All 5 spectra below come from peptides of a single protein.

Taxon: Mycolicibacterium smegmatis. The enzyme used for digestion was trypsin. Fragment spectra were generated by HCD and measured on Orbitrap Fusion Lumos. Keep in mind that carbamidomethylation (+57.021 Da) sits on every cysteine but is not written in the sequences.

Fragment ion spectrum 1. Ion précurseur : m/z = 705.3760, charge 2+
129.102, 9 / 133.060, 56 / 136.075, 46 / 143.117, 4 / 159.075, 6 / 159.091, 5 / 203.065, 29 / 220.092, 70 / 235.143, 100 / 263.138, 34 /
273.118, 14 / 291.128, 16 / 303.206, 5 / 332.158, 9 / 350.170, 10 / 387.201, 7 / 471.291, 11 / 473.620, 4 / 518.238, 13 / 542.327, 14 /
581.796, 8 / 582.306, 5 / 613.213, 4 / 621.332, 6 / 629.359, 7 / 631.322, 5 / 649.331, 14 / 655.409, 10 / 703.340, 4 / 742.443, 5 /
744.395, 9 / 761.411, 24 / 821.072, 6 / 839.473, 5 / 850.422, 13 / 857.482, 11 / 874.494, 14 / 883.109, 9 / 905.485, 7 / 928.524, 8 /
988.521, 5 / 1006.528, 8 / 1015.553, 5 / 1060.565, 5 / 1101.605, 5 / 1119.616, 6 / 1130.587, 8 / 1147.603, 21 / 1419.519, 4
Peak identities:
y1 +N	133.060
y2 +S	220.092
y3 +A	291.128
y7	761.411
y8 +I	874.494
y9 +W	1060.565
y10 +S	1147.603
b2 +YV	263.138
b3 +S	350.170
b5 +WI	649.331
b7 +KQ	905.485
b8 +T	1006.528
b9 +I	1119.616
y2-17	203.065
y3-18	273.118
y10-17	1130.587
b3-18	332.158
b4-18	518.238
b5-18	631.322
b8-18	988.521
b9-18	1101.605
a2	235.143
a5	621.332
internal AS	159.075
internal SWI	387.201
internal IKQT	471.291
imm(Y)	136.075
imm(W)	159.091
Ranked matches:
* YVSWIKQTIASN 99%

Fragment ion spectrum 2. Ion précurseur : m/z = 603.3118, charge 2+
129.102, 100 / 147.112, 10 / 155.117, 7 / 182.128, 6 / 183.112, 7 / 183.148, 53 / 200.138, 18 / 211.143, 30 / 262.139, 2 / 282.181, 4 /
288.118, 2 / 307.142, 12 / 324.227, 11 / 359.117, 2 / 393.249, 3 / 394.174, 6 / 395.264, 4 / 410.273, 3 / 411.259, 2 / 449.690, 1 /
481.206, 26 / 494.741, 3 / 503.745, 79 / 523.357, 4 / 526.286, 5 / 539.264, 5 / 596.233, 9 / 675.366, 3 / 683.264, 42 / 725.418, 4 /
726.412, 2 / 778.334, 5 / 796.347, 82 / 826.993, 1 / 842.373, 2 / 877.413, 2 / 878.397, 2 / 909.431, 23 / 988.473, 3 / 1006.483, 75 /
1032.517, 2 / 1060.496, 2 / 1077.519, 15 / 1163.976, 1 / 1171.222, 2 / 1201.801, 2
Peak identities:
y1 +K	147.112
y2 +C	307.142
y3 +S	394.174
y4 +S	481.206
y5 +D	596.233
y6 +S	683.264
y7 +L	796.347
y8 +I	909.431
y9 +P	1006.483
y9^2+	503.745
y10 +A	1077.519
y10^2+	539.264
b2 +KA	200.138
b4 +PI	410.273
b5 +L	523.357
b7 +SD	725.418
y1-18	129.102
y7-18	778.334
y9-18	988.473
y9-18^2+	494.741
y10-17	1060.496
b2-18	182.128
b2-17	183.112
b4-17	393.249
internal PI-28	183.148
internal PI	211.143
internal API	282.181
internal PIL	324.227
internal APIL	395.264
internal PILS	411.259
internal PILSD	526.286
Ranked matches:
* KAPILSDSSCK 99%

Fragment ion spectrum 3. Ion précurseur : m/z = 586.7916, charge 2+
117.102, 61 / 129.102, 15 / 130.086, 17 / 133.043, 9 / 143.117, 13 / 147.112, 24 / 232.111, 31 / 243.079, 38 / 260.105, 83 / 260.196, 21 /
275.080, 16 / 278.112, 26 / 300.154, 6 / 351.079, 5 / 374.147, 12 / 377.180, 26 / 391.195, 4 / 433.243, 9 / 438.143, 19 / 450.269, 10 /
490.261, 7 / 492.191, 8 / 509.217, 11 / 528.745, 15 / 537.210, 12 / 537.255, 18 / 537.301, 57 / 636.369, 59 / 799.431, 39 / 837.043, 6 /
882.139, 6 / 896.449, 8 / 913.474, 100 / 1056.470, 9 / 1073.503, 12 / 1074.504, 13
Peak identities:
y1 +K	147.112
y2 +I	260.196
y3 +W(+3.99)	450.269
y4 +S	537.301
y5 +V	636.369
y6 +Y	799.431
y7 +N	913.474
y8 +C	1073.503
y8^2+	537.255
b2 +VC	260.105
b3 +N	374.147
b4 +Y	537.210
y1-18	129.102
y1-17	130.086
y3-17	433.243
y7-17	896.449
y8-17	1056.470
y8-17^2+	528.745
a2	232.111
a4	509.217
internal CN	275.080
internal NY	278.112
internal NYV	377.180
internal SW(+3.99)I	391.195
internal CNY	438.143
internal VSW(+3.99)I	490.261
imm(C(cam))	133.043
y8 13C	1074.504
Ranked matches:
* VCNYVSW(+3.99)IK 90%

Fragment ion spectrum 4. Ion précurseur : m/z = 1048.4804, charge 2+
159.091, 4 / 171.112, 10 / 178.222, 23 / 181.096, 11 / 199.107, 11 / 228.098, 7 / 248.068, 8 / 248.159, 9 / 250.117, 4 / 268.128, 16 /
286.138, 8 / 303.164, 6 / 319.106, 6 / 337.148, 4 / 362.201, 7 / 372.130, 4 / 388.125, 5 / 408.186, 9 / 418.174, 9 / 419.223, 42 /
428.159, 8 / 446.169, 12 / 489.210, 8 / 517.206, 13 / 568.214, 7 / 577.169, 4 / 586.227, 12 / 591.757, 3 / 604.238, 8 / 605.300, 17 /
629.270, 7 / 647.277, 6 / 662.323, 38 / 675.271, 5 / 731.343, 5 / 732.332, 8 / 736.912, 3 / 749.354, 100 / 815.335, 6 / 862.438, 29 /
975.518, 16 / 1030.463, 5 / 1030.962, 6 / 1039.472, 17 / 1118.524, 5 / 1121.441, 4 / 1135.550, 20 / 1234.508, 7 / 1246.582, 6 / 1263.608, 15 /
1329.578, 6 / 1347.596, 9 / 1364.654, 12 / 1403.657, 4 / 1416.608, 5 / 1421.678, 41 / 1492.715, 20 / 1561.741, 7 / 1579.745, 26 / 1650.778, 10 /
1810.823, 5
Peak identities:
y2 +TK	248.159
y3 +N	362.201
y4 +G	419.223
y5 +W	605.300
y6 +G	662.323
y7 +S	749.354
y8 +I	862.438
y9 +L	975.518
y10 +C	1135.550
y11 +Q	1263.608
y12 +T	1364.654
y13 +G	1421.678
y14 +A	1492.715
y15 +S	1579.745
y16 +A	1650.778
y17 +C	1810.823
b2 +PT	199.107
b3 +S	286.138
b4 +C	446.169
b5 +A	517.206
b6 +S	604.238
b7 +A	675.271
b12	1234.508
b13 +I	1347.596
y7-18	731.343
y7-17	732.332
y10-17	1118.524
y11-17	1246.582
y13-18	1403.657
y15-18	1561.741
b2-18	181.096
b3-18	268.128
b4-18	428.159
b6-18	586.227
b9-18	815.335
b13-18	1329.578
b14-18	1416.608
a2	171.112
a4	418.174
a5	489.210
a7	647.277
p-18^2+	1039.472
internal SC	248.068
internal SCA	319.106
imm(W)	159.091
Ranked matches:
* PTSCASAGTQCLISGWGNTK 99%

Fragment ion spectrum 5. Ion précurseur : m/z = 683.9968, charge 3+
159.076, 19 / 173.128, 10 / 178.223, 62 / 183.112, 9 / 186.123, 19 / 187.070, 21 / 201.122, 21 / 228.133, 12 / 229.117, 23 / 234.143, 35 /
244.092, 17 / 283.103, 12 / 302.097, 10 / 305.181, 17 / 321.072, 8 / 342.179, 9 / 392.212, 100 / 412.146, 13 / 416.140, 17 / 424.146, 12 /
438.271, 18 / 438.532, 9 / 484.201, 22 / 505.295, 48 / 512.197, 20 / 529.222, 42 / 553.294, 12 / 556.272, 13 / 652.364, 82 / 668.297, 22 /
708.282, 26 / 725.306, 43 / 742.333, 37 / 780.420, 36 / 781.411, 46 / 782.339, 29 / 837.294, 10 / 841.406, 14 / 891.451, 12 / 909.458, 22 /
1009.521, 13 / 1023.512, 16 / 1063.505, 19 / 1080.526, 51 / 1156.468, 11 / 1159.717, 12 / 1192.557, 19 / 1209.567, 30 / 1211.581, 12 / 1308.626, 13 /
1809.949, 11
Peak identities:
y2 +SK	234.143
y3 +A	305.181
y4 +S	392.212
y5 +I	505.295
y6 +F	652.364
y7 +Q	780.420
y8 +E	909.458
y9 +N	1023.512
y10 +G	1080.526
y11 +E	1209.567
y12 +V	1308.626
b2 +GE	187.070
b3 +D	302.097
b4 +N	416.140
b5 +I	529.222
b7 +NV	742.333
b8 +V	841.406
y8-18	891.451
y10-17	1063.505
b5-17	512.197
b7-17	725.306
a2	159.076
internal IS-28	173.128
internal IS-18	183.112
internal IS	201.122
internal NI	228.133
internal VE	229.117
internal NE	244.092
Ranked matches:
* GEDNINVVEGNEQFISASK 99%

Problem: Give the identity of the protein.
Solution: Serine protease 1 (PRSS1, P00760, Bos taurus).

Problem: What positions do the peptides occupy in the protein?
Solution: GEDNINVVEGNEQFISASK (74-92), PTSCASAGTQCLISGWGNTK (129-148), KAPILSDSSCK (162-172), VCNYVSWIK (232-240), YVSWIKQTIASN (235-246).

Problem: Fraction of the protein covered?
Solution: Together they cover 65 out of 246 residues (26%).